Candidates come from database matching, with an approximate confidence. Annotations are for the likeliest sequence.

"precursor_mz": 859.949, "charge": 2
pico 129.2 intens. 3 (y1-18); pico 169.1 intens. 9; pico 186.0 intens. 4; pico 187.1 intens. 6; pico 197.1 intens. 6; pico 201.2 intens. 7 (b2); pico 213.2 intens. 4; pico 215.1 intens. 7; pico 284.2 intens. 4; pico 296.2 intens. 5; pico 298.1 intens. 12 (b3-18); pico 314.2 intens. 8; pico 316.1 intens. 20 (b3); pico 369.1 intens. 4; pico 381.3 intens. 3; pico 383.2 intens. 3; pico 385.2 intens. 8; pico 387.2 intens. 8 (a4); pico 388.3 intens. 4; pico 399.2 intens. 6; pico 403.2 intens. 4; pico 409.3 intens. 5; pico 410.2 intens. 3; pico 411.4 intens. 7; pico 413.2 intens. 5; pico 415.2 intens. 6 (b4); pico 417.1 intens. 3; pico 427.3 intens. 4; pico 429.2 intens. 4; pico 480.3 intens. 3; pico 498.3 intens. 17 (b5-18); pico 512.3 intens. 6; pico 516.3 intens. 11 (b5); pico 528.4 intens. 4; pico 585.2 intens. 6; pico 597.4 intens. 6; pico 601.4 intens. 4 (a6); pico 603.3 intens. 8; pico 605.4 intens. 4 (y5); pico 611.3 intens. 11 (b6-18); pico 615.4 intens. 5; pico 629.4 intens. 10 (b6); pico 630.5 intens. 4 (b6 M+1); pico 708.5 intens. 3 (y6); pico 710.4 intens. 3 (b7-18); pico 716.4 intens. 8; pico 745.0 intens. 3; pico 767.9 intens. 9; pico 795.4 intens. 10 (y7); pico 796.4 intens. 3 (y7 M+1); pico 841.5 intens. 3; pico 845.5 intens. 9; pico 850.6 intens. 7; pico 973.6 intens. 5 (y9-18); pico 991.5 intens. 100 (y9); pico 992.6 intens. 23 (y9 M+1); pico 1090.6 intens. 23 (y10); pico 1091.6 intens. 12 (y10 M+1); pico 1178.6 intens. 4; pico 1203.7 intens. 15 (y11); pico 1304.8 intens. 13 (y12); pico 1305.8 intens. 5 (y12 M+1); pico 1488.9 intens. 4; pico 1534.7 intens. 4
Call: LSDVTLVPVSCSELEK
Confidence in the match: confident
Formula: C74H127N17O27S
Matched intensity: 62%
Protein's organism: Mus musculus

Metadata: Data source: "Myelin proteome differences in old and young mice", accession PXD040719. The sample was obtained from Mus musculus. Experimental condition: strain: C57BL/6J; material: sciatic nerve myelin fraction (pooled nerves); extract: myelin isolated by sucrose gradient ultracentrifugation. The enzyme used for digestion was trypsin. MS/MS on Orbitrap Fusion Lumos, fragmentation by HCD. Fragment m/z values are accurate only to about 0.5.